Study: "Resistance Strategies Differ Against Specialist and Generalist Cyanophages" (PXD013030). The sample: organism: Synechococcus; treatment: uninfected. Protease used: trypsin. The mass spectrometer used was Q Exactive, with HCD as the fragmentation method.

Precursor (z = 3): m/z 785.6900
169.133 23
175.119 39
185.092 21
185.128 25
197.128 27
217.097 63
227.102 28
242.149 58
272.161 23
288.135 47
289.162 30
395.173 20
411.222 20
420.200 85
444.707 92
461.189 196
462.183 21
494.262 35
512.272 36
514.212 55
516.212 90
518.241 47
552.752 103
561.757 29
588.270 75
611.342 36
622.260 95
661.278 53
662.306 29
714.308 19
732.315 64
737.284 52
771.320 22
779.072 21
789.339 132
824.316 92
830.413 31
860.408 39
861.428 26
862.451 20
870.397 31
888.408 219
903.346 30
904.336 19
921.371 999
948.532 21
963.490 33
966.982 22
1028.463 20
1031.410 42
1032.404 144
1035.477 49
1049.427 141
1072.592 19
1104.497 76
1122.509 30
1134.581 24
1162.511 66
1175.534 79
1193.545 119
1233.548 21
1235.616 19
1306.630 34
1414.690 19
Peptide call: PETGEFAGVFSAIQPSDSDMGGR
Assignment confidence: secure, 99%
Matched intensity: 76% | Cleavages seen: 17 of 22 | Measured neutral mass: 2354.048 Da | Cleavage: one end was not made by the enzyme | Order not fixed by the main ion series: P1-E2, T3-E5, S18-D19
Fragment ions: 175.119 [y1+] | 185.092 [int PS] | 185.128 [int AI] | 227.102 [b2+] | 242.149 [int IQ] | 272.161 [int SAI] | 289.162 [y3+] | 420.200 [y4+] | 461.189 [y9++] | 514.212 [b5+] | 516.212 [y10-H2O++] | 622.260 [y6+] | 661.278 [b6+] | 714.308 [b7-H2O+] | 732.315 [b7+] | 737.284 [y7+] | 789.339 [b8+] | 824.316 [y8+] | 860.408 [a9+] | 870.397 [b9-H2O+] | 888.408 [b9+] | 904.336 [y9-NH3+] | 921.371 [y9+] | 1031.410 [y10-H2O+] | 1032.404 [y10-NH3+] | 1035.477 [b10+] | 1049.427 [y10+] | 1104.497 [b11-H2O+] | 1122.509 [b11+] | 1162.511 [y11+] | 1175.534 [b12-H2O+] | 1193.545 [b12+] | 1233.548 [y12+] | 1306.630 [b13+]